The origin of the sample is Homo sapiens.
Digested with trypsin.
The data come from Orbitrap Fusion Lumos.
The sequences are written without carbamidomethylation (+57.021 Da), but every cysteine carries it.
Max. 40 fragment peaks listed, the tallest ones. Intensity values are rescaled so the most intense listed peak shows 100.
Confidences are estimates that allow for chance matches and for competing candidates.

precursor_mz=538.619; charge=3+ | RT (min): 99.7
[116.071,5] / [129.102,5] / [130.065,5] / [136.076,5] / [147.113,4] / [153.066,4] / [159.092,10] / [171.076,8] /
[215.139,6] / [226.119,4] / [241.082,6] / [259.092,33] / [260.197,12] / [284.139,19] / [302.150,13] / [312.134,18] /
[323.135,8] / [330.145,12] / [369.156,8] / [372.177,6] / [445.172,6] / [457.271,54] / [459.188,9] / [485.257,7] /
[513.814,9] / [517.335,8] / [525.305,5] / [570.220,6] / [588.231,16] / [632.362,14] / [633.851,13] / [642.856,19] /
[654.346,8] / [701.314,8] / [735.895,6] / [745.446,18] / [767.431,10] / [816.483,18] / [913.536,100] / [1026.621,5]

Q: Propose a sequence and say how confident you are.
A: [Acetyl]-TWEEIPALDKELK
How sure: 85%

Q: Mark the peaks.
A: a(1) (116.071), y(1)-H2O (129.102), y(1) (147.113), imm(W) (159.092), int EE-H2O (241.082), int EE (259.092), y(2) (260.197), a(2) (302.150), b(2)-H2O (312.134), b(2) (330.145), int EEI (372.177), int WEE (445.172), y(8)²⁺ (457.271), b(3) (459.188), y(9)²⁺ (513.814), y(4) (517.335), int PALDK (525.305), b(4)-H2O (570.220), b(4) (588.231), y(5) (632.362), y(11)-H2O²⁺ (633.851), y(11)²⁺ (642.856), int PALDKE (654.346), b(5) (701.314), y(12)²⁺ (735.895), y(6) (745.446), y(7) (816.483), y(8) (913.536), y(9) (1026.621)

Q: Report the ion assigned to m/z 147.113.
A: m/z 147.113 is due to y(1), that is, the last residue (K), charge 1+.

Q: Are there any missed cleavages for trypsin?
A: Total missed: 1 (after K10).

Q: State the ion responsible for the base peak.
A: The peak at m/z 913.536 is assigned to y(8), which represents the last 8 residues (PALDKELK), charge 1+.